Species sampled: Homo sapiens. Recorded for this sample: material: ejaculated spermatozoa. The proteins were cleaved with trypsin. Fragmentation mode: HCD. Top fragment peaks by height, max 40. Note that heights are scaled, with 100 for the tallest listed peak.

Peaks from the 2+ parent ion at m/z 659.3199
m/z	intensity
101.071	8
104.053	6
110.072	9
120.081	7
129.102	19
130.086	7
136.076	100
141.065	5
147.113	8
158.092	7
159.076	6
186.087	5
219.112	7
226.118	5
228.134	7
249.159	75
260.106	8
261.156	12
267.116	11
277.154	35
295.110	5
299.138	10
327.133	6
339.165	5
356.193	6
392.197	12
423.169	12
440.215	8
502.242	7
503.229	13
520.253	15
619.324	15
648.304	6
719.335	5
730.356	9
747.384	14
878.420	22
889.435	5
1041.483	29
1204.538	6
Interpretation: IYYMQVQMNK (confident)
Theoretical neutral mass: 1316.6257 Da
Error: -0.4 ppm
Share of listed intensity explained: 87%
Neutral mass: 1316.625 Da
Order taken from the database: none
Peak annotations:
101.071	8	imm(Q)
104.053	6	imm(M)
110.072	9	unassigned
120.081	7	unassigned
129.102	19	y1-H2O
130.086	7	y1-NH3
136.076	100	imm(Y)
141.065	5	unassigned
147.113	8	y1
158.092	7	unassigned
159.076	6	unassigned
186.087	5	unassigned
219.112	7	unassigned
226.118	5	unassigned
228.134	7	internal QV
249.159	75	a2
260.106	8	internal MQ
261.156	12	y2
267.116	11	internal YM-CO
277.154	35	b2
295.110	5	internal YM
299.138	10	internal YY-CO
327.133	6	internal YY
339.165	5	unassigned
356.193	6	internal QVQ
392.197	12	y3
423.169	12	internal YMQ
440.215	8	b3
502.242	7	y4-H2O
503.229	13	y4-NH3
520.253	15	y4
619.324	15	y5
648.304	6	unassigned
719.335	5	unassigned
730.356	9	y6-NH3
747.384	14	y6
878.420	22	y7
889.435	5	unassigned
1041.483	29	y8
1204.538	6	y9